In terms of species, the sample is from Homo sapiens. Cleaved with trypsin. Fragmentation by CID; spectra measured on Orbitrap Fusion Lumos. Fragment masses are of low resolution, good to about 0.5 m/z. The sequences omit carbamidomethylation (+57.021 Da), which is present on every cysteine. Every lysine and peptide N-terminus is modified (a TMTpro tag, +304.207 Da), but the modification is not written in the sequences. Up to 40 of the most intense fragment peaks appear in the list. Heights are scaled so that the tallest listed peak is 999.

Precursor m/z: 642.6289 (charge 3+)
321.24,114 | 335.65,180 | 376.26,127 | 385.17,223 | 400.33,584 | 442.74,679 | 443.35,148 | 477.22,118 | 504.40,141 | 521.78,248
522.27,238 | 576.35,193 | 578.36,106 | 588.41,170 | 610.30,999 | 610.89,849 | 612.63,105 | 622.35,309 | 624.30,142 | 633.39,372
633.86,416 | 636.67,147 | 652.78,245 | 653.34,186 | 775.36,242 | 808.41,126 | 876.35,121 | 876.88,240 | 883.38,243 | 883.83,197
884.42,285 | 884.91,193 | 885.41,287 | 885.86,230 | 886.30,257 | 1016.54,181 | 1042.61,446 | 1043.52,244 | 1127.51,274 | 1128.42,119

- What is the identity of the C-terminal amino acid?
  R, arginine.

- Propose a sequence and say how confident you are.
  1. AMDECTDEGGRPQR, probability 0.99

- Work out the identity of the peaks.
  400.33 y3 or y7 2+
622.35 b3
1127.51 b7
652.78 y11 2+
876.88 b13 2+
588.41 y10 2+
636.67 prec-H2O 3+
376.26 b1
1128.42 b7 isotope

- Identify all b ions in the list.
  b1, b3, b7 and b13.

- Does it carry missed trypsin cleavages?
  No missed cleavages.

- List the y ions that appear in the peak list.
  y10 and y11.

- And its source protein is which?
  Laminin subunit gamma-1 (LAMC1, P11047), residues 36 to 49.